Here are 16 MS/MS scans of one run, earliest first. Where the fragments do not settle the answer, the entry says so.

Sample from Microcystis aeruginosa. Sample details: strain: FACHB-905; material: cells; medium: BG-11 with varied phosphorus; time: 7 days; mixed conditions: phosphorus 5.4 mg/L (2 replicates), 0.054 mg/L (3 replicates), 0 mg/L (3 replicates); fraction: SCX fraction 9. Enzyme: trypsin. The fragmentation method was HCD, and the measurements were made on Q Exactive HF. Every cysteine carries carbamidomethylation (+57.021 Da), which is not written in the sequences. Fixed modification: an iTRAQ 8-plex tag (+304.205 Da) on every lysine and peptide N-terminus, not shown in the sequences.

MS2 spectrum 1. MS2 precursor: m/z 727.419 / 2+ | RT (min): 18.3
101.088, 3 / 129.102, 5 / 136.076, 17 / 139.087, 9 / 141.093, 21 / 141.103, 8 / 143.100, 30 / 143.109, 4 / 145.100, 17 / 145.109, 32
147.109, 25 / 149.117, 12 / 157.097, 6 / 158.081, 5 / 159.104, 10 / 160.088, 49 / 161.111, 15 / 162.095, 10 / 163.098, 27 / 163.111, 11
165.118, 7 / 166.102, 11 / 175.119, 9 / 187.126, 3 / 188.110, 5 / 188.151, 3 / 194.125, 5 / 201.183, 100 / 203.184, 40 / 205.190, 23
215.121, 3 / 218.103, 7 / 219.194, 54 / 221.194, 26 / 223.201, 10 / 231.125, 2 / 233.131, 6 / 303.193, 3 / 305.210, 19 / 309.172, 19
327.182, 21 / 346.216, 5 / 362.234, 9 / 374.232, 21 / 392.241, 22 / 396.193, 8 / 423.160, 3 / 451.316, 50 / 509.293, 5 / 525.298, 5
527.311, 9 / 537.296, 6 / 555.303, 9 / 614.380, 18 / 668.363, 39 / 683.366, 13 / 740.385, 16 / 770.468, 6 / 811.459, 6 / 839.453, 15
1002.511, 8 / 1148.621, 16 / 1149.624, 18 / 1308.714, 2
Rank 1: SYQGVYK as its M+1 isotope, near certain, 99%
What each peak is:
imm Y	136.08
cleaved tag	305.21
b1	392.24
y1	451.32
a2	527.31
b2-H2O	537.30
b2	555.30
y2	614.38
b3	683.37
b4	740.39
y4	770.47
a5	811.46
b5	839.45
b6	1002.51

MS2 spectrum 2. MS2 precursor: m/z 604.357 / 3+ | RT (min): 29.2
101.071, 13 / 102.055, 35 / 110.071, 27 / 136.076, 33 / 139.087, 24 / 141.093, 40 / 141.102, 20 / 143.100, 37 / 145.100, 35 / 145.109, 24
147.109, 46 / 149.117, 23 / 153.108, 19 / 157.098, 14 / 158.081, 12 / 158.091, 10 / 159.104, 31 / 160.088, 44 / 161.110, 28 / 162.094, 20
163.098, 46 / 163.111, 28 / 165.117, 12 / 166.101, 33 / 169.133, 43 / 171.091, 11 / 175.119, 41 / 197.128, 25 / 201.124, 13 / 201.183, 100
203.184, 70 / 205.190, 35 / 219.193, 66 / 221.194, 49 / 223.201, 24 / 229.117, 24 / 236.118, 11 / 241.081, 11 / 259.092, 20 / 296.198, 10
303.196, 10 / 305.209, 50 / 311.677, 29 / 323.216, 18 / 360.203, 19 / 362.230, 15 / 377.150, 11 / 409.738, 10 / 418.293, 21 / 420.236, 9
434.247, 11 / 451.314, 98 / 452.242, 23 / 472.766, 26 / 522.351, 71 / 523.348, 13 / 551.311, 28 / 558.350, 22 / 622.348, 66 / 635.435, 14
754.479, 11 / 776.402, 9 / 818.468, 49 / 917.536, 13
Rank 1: M[Oxidation]VAPVVEEIAK as its M+1 isotope, near certain, 99%
What each peak is:
imm E	102.06
cleaved tag	305.21
y1	451.31
b1	452.24
y2	522.35
b2	551.31
b3-CH4SO	558.35
b3	622.35
y3	635.44
b5	818.47
b6	917.54

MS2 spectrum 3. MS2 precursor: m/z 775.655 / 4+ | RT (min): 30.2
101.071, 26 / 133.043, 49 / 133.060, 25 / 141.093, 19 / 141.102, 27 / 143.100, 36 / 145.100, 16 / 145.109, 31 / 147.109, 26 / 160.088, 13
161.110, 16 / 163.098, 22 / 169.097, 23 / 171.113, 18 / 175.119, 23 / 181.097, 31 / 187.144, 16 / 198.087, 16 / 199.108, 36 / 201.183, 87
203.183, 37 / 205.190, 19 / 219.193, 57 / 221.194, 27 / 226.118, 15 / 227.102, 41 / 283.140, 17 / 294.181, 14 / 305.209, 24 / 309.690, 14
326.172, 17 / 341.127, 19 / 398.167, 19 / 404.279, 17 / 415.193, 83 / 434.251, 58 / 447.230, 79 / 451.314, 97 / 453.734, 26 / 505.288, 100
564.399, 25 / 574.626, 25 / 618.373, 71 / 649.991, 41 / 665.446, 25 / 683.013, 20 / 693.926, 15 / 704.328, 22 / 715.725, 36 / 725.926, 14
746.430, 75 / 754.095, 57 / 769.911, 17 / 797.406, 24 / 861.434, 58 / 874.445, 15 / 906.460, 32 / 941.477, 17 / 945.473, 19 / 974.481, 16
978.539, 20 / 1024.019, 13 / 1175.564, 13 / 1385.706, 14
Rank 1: EALQCPTLVEDDRTGMSPETLK as its M+1 isotope, very likely, 90%
What each peak is:
imm Q	101.07
imm C(cam)	133.04
cleaved tag	305.21
b1	434.25
y1	451.31
b2	505.29
y2	564.40
b3	618.37
y3	665.45
b4	746.43
y11++	769.91
b5	906.46
y14++	941.48

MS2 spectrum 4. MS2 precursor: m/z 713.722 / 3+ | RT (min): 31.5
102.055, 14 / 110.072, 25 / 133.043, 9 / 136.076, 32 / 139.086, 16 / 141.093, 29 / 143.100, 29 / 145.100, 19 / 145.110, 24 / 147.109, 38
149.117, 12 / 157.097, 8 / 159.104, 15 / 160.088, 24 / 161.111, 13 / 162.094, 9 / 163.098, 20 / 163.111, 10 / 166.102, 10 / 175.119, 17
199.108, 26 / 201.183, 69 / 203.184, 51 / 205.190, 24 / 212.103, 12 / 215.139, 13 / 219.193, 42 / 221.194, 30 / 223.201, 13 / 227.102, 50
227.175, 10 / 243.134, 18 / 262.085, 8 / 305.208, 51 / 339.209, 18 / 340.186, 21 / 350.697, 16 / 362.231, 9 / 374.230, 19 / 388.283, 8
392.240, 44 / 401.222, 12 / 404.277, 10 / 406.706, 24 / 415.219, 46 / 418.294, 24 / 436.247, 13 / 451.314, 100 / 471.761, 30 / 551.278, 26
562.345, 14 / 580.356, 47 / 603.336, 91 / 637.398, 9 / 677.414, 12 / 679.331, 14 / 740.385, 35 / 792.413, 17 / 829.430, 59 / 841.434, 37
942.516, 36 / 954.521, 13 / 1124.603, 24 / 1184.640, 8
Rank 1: SPNPELLELTCEK as its M+1 isotope, near certain, 99%
What each peak is:
imm E	102.06
imm C(cam)	133.04
cleaved tag	305.21
int. PEL	340.19
b1	392.24
y1	451.31
int. PNPEL	551.28
y2-H2O	562.35
y2	580.36
b3	603.34
y3	740.39
b5	829.43
y4	841.43
b6	942.52
y5	954.52
b8	1184.64

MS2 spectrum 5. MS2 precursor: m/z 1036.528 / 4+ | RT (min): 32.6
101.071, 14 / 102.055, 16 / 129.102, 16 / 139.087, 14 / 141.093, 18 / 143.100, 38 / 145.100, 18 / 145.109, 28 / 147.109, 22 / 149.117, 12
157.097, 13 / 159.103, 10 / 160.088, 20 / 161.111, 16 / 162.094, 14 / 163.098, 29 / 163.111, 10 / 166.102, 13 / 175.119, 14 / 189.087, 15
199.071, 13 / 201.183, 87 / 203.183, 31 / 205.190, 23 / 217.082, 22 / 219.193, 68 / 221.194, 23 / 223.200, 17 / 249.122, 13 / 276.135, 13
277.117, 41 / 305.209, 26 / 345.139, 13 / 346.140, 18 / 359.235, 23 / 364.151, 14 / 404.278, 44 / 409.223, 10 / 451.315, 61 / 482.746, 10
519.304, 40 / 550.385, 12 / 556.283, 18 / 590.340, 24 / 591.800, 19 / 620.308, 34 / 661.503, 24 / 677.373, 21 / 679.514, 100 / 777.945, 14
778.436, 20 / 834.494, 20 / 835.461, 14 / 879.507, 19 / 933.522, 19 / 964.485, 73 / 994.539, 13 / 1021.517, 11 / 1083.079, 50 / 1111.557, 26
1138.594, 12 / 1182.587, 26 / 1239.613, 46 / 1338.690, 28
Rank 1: VDASTGEFAGVFESEQPSDTDLGAKDAEEVK as its M+2 isotope, very likely, 95%
What each peak is:
imm Q	101.07
imm E	102.06
int. FAG	276.14
cleaved tag	305.21
int. SEQ	345.14
int. FES-H2O	346.14
int. FES	364.15
b1	404.28
y1	451.32
b2	519.30
y2	550.39
b3	590.34
b4	677.37
y9++	777.95
b5	778.44
y10++	834.49
b6	835.46
y5	879.51
y12-H2O++	933.52
b7	964.49
y6	994.54
y15-H2O++	1083.08
b8	1111.56
b9	1182.59
b10	1239.61
b11	1338.69

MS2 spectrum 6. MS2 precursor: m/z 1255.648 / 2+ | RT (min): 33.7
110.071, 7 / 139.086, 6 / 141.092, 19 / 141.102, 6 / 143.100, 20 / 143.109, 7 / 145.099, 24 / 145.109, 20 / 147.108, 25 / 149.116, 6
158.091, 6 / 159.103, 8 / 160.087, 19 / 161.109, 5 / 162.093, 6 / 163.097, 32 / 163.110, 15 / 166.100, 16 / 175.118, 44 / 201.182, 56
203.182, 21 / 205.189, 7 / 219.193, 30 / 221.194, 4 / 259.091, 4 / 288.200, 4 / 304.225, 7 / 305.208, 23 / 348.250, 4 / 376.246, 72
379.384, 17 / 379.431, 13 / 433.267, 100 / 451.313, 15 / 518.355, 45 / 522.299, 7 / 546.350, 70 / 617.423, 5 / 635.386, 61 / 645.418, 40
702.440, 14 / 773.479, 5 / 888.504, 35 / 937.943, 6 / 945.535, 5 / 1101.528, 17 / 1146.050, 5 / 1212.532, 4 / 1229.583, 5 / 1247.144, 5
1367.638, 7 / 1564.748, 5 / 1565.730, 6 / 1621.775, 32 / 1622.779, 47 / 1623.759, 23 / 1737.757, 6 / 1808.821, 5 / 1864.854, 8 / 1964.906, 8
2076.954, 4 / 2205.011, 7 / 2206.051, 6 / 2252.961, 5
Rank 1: AGIVGADGPTHQGMYDIAYLR as its M+1 isotope, near certain, 99%
What each peak is:
imm H	110.07
y1-NH3	158.09
y1	175.12
y2	288.20
cleaved tag	305.21
a1	348.25
b1	376.25
b2	433.27
a3	518.36
y4	522.30
b3	546.35
a4	617.42
y5	635.39
b4	645.42
b5	702.44
b6	773.48
b7	888.50
b16++	937.94
b8	945.54
y9	1101.53
y10	1229.58
y13	1564.75
y14	1621.78
y14 isotope	1622.78
y17	1864.85
b19-NH3	2205.01

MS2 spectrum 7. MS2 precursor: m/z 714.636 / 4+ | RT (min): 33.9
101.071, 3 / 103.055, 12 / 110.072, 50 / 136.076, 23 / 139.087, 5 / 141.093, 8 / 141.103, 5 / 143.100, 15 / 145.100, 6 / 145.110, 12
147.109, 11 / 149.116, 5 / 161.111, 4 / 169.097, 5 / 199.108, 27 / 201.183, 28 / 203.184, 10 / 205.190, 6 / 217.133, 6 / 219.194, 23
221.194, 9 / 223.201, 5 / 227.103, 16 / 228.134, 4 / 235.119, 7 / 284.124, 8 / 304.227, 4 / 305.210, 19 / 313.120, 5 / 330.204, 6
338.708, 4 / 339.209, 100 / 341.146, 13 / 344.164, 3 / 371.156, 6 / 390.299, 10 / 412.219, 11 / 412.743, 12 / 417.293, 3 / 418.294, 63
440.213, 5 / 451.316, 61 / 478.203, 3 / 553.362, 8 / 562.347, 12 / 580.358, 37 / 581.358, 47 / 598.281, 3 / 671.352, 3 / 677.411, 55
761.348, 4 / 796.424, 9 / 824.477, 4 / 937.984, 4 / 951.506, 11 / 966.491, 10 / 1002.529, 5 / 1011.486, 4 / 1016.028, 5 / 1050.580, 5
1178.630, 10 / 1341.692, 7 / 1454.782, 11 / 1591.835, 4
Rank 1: IYPSGEVQYLHPADGVFPEK as its M+1 isotope, near certain, 99%
What each peak is:
imm Q	101.07
imm H	110.07
imm Y	136.08
int. PA-CO	141.10
int. PA	169.10
int. PE-CO	199.11
int. PE	227.10
int. VQ	228.13
int. HP	235.12
int. PAD	284.12
cleaved tag	305.21
y3-H2O++	330.20
y3++	339.21
int. PADG	341.15
int. PSGE	371.16
a1	390.30
y4++	412.74
b1	418.29
int. PADGV	440.21
y1	451.32
a2	553.36
y2-H2O	562.35
y2	580.36
b2	581.36
int. PSGEVQ	598.28
y3	677.41
b11++	796.42
y4	824.48
b14++	937.98
b6	951.51
b15++	966.49
b16++	1016.03
b7	1050.58
b8	1178.63
b9	1341.69
b10	1454.78
b11	1591.84

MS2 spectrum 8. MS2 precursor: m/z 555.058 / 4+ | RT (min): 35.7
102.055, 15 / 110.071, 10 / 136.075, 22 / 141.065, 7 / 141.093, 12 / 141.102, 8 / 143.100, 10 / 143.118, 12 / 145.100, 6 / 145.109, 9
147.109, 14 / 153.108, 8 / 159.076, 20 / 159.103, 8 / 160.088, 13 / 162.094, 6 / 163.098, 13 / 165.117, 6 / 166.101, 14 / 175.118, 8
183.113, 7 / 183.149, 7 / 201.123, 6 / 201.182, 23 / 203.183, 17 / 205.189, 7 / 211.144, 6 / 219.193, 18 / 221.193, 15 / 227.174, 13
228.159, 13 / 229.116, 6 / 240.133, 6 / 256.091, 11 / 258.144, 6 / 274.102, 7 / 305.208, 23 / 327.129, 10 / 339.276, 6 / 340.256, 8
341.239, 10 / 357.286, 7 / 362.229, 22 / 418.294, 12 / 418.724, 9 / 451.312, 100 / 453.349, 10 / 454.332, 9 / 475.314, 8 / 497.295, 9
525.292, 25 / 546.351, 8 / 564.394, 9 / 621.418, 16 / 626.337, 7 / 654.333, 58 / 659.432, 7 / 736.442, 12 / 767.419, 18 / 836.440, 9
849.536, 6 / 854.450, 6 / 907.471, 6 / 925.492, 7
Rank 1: GYQ[Deamidated]LSAN[Deamidated]ASAVLDGIK, likely, 80%; alternatively GYQ[Deamidated]LSANASAVLDGIK as its M+1 isotope, long shot, 20%
Deamidation and a 13C precursor both add about 1 Da.
What each peak is, assuming the first:
imm Y	136.08
int. SA-H2O	141.07
int. SA	159.08
int. LS	201.12
int. LD	229.12
int. SAV-H2O	240.13
int. SAN[Deamidated]-H2O	256.09
int. SAV	258.14
int. SAN[Deamidated]	274.10
cleaved tag	305.21
b1	362.23
y1	451.31
a2	497.30
b2	525.29
y2	564.39
y3	621.42
a3	626.34
b3	654.33
y4	736.44
b4	767.42
b5-H2O	836.44
y5	849.54
b5	854.45
b6-H2O	907.47
b6	925.49

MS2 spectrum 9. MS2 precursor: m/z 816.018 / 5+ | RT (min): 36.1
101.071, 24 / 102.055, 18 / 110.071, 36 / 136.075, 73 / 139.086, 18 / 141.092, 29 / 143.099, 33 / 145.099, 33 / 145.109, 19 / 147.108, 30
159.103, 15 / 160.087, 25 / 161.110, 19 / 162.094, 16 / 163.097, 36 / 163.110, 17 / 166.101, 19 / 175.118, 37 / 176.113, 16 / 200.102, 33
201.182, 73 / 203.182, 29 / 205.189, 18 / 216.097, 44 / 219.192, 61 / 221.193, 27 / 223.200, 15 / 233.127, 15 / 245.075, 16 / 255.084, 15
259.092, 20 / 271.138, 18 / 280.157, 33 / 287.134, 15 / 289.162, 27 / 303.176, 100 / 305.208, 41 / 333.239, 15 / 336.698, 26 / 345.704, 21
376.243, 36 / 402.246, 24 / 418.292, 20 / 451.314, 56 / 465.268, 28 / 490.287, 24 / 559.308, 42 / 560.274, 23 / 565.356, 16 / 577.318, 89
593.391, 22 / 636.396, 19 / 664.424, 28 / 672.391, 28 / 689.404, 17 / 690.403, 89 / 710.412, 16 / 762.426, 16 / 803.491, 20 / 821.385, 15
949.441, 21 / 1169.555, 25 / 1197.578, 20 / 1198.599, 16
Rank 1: ANSLISGAAQAVYNKYPYTTQM[Oxidation]QGANFAADQR as its M+2 isotope, likely, 75%; alternatively ANSLISGAAQAVYN[Deamidated]KYPYTTQM[Oxidation]QGANFAADQR as its M+1 isotope, long shot, 10%
Deamidation and a 13C precursor both add about 1 Da.
What each peak is, assuming the first:
imm Q	101.07
imm Y	136.08
y1	175.12
int. GAA	200.10
int. SGA	216.10
int. AAQ	271.14
int. SGAA	287.13
y2	303.18
cleaved tag	305.21
b1	376.24
b2	490.29
b3-H2O	559.31
y5	560.27
b3	577.32
b4-H2O	672.39
b4	690.40
int. YNK	710.41
b5	803.49
y7	821.39
y9	949.44

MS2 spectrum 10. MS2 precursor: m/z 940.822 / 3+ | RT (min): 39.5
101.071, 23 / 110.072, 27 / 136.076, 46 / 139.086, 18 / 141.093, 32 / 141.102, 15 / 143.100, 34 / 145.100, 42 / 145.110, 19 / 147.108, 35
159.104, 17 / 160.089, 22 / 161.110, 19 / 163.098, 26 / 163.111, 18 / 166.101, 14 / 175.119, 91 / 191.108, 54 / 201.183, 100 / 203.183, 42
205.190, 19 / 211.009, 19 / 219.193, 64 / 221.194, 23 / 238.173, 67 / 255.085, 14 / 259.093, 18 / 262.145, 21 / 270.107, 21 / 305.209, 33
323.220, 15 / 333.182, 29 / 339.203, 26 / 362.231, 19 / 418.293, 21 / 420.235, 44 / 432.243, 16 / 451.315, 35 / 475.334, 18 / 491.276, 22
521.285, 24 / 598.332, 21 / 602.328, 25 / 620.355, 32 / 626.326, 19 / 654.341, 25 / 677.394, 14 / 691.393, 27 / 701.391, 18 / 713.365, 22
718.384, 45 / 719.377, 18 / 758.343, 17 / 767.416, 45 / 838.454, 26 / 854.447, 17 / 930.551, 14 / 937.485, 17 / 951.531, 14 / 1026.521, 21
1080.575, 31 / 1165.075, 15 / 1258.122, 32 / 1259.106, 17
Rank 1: SEVFSTAVDGQTNVEIHVLQGER as its M+1 isotope, very likely, 95%
What each peak is:
imm Q	101.07
imm H	110.07
y1	175.12
cleaved tag	305.21
b2	521.29
y5	602.33
b3	620.36
y6	701.39
b4	767.42
y7	838.45
b5	854.45
b6-H2O	937.49
y8	951.53
b7	1026.52
y9	1080.58

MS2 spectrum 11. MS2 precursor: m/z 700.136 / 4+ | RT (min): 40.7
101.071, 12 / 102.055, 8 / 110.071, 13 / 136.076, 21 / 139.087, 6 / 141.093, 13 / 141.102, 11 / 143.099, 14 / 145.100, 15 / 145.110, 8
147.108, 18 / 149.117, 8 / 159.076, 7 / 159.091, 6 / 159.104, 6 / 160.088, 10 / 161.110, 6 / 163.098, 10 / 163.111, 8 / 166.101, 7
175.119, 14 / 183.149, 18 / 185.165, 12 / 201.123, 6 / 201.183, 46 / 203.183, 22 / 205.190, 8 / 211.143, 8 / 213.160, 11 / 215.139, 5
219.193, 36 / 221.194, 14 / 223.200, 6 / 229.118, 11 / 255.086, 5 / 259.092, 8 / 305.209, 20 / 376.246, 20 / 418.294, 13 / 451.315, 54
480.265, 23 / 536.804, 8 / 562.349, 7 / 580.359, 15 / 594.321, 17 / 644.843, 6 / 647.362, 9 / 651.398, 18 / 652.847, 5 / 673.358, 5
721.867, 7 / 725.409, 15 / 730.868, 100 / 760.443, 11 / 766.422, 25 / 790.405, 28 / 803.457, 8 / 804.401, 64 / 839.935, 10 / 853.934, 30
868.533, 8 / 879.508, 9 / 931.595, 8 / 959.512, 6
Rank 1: ATFTPHLDTGDFVIVIN[Deamidated]AEK, very likely, 90%
What each peak is:
imm E	102.06
imm H	110.07
int. TG	159.08
int. VI-CO	185.17
int. LD-CO	201.12
int. VI	213.16
int. LD	229.12
b1	376.25
y1	451.32
b6++	480.27
b7++	536.80
y2-H2O	562.35
y2	580.36
b8++	594.32
b9++	644.84
y3	651.40
b10++	673.36
b11-H2O++	721.87
b4	725.41
b11++	730.87
y4	766.42
b12++	804.40
b13++	853.93
y5	879.51
b6	959.51

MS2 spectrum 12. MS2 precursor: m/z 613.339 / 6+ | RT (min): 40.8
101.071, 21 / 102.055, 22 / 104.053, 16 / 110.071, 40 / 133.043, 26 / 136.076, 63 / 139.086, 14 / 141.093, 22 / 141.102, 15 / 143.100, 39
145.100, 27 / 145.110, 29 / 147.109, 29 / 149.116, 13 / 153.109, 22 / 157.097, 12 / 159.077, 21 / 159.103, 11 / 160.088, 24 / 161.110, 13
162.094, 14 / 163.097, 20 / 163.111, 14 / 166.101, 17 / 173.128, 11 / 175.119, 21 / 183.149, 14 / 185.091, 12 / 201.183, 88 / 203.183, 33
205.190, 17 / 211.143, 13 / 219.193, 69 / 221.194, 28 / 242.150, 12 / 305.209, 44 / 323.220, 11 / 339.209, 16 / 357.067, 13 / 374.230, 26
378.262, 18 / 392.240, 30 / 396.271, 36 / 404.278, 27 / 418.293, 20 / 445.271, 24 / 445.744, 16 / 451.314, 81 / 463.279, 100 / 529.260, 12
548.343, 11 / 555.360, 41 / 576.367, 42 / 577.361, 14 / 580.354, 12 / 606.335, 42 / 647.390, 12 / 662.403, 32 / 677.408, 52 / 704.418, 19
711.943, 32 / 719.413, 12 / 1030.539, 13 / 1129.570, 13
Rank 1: SALQN[Deamidated]AASIAGM[Oxidation]VLTTECIVVDKPEK, very likely, 85%
What each peak is:
imm Q	101.07
imm E	102.06
imm M	104.05
imm C(cam)	133.04
int. IAG	242.15
cleaved tag	305.21
y3++	339.21
b1	392.24
b2-H2O	445.27
y1	451.31
b2	463.28
y4++	555.36
b3	576.37
y2	580.35
y6++	662.40
y3	677.41
b4	704.42
y7++	711.94
b8-H2O	1030.54

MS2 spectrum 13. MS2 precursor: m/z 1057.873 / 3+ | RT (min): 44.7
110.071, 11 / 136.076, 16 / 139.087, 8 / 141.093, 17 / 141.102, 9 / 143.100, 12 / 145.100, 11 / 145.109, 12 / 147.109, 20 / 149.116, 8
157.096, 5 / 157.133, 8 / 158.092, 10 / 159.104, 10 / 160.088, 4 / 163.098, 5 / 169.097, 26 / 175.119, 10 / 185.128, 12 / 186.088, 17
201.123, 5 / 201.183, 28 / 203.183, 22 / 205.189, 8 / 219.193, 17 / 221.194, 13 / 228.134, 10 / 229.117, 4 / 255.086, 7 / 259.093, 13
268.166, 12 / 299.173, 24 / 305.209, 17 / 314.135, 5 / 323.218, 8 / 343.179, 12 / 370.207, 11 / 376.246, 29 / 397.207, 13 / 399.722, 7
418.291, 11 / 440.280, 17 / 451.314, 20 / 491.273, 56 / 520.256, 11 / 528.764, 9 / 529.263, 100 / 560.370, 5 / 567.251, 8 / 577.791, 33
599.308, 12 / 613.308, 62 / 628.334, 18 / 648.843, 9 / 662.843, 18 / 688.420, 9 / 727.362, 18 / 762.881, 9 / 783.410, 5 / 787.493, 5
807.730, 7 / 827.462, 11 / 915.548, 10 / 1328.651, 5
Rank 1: AIAQVGAISAGN[Deamidated]DDEVGQMIASAMDK, long shot, 35%; alternatively AIAQVGAISAGNDDEVGQMIASAMDK as its M+1 isotope, long shot, 15%; alternatively AIAQVGAISAGNDDEVGQ[Deamidated]MIASAMDK, long shot, 5%
Deamidation and a 13C precursor both add about 1 Da.
What each peak is, assuming the first:
cleaved tag	305.21
b1	376.25
y1	451.31
b3	560.37
b4	688.42
b5	787.49
b7	915.55

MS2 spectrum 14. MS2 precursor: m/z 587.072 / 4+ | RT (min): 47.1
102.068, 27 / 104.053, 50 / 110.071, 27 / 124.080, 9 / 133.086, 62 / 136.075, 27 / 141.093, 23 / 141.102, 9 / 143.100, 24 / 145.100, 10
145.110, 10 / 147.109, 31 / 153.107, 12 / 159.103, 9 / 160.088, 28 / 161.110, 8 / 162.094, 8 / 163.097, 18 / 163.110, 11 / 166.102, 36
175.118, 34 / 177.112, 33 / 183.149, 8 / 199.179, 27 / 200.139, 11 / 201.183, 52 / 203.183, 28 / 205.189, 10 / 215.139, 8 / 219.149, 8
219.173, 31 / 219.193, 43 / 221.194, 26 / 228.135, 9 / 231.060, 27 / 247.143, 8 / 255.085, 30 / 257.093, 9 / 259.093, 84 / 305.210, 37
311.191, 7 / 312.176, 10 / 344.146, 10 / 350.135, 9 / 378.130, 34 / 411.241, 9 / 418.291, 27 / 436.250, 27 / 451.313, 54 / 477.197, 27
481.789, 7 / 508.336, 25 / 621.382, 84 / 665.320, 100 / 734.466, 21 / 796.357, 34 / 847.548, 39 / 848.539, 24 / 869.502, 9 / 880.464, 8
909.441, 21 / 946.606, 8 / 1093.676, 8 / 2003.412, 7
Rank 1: MNDMLIN[Deamidated]DFVIIPLVHR, toss-up, 55%; alternatively MNDMLINDFVIIPLVHR as its M+1 isotope, long shot, 35%
Deamidation and a 13C precursor both add about 1 Da.
What each peak is, assuming the first:
imm M	104.05
imm H	110.07
y1	175.12
cleaved tag	305.21
y5++	311.19
y2	312.18
int. N[Deamidated]DF	378.13
y3	411.24
b1	436.25
int. N[Deamidated]DFV	477.20
y5	621.38
b3	665.32
y6	734.47
b4	796.36
y7	847.55
b5	909.44
y8	946.61
y9	1093.68

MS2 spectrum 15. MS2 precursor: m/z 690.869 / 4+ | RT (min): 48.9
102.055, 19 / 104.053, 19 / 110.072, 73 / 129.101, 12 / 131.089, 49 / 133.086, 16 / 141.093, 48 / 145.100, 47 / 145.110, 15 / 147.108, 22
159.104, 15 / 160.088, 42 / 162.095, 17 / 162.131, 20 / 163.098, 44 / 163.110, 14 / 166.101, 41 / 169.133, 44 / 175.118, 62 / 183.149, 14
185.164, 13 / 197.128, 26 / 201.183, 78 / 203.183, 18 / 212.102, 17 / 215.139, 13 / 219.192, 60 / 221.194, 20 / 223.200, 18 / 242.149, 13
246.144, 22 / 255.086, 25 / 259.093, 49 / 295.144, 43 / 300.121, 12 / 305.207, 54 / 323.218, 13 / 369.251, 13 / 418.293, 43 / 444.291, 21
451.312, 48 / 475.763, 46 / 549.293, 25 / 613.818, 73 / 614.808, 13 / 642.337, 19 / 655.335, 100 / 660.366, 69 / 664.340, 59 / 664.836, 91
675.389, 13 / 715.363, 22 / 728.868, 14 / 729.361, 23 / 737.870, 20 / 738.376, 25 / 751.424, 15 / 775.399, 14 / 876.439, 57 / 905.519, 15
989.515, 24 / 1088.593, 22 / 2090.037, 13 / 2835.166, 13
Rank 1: RMPNFFETFPVVLTDSEGIVR as its M+2 isotope, near certain, 99%
What each peak is:
imm E	102.06
imm M	104.05
y1	175.12
y4	444.29
b5++	475.76
b6++	549.29
b7++	613.82
b8-H2O++	655.34
y6	660.37
b8++	664.34
b8++ isotope	664.84
b9-H2O++	728.87
b9-NH3++	729.36
b9++	737.87
b9++ isotope	738.38
y7	775.40
y8	876.44
y9	989.52
y10	1088.59

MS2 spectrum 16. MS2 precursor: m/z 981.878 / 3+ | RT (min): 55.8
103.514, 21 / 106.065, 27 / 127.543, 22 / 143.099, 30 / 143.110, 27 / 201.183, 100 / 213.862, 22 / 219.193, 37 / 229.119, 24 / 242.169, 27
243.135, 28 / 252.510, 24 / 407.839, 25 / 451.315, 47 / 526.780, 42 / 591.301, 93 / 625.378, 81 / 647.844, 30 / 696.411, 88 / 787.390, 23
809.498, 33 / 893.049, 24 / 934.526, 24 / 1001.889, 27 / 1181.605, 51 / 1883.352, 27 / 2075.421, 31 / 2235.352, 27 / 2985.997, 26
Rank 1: M[Oxidation]ESTLGLEIIEVVEQAAIASSK as its M+1 isotope, toss-up, 60%
What each peak is:
y1	451.32
y3	625.38
y4	696.41
y5	809.50
b8	1181.61